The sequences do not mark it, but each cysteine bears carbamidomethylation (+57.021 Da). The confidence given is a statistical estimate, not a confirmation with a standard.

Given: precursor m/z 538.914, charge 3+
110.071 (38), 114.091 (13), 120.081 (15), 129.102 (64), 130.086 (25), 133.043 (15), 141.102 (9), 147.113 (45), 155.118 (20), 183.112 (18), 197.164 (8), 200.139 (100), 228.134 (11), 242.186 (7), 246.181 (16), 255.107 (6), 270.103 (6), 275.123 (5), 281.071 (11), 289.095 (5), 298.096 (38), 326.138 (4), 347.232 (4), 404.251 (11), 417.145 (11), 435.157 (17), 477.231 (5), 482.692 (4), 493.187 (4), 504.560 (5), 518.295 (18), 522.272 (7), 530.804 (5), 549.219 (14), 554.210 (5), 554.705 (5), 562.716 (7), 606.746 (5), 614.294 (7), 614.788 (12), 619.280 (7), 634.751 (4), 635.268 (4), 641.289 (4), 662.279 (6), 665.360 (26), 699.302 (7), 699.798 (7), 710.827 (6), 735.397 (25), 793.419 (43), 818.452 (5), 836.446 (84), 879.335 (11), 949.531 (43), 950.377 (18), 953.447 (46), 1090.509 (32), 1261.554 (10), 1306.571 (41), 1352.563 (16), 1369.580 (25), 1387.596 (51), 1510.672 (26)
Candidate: NICHHCGAFNGTVK [99%]
PTMs: only the fixed ones | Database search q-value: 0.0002 | Observed mass: 1613.720 Da | Residues the ladder does not order: N1-I2
Peak labels: 200.139 [a2]; 129.102 [y1-18]; 1387.596 [y12]; 953.447 [y9]; 147.113 [y1]; 793.419 [y8]; 298.096 [int CH]; 110.071 [imm(H)]; 1090.509 [y10]; 665.360 [y6]; 130.086 [y1-17]; 1369.580 [y12-18]; 950.377 [b8]; 518.295 [y5]; 435.157 [int CHH]; 246.181 [y2]; 120.081 [imm(F)]; 133.043 [imm(C(cam))]; 549.219 [b9^2]; 404.251 [y4]; 228.134 [b2]; 879.335 [b7]; 614.294 [y11^2]; 662.279 [b5]; 270.103 [int CH-28]; 275.123 [int HH]; 289.095 [int CGA]; 477.231 [y9^2]; 634.751 [b11^2]; 347.232 [y3]

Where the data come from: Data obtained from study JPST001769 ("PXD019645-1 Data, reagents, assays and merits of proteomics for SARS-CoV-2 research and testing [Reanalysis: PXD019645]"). Protein digestion was performed with trypsin. Acquisition was done on Orbitrap Fusion Lumos.